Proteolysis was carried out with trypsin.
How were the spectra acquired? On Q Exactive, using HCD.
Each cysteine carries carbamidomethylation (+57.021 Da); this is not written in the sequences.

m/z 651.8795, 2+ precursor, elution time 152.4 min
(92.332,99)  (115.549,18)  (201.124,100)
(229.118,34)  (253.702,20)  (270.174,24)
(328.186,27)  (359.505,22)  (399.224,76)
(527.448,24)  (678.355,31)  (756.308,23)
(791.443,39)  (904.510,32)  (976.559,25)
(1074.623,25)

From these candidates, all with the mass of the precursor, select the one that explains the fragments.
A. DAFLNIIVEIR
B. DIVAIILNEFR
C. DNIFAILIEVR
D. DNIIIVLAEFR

B, namely DIVAIILNEFR. Counting the matched b and y ions gives 0 for A, 7 for B, 0 for C and 0 for D.

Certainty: 99%
Identified fragments: 678.355 y5 | 791.443 y6 | 904.510 y7 | 1074.623 y9 | 229.118 b2 | 328.186 b3 | 399.224 b4 | 201.124 a2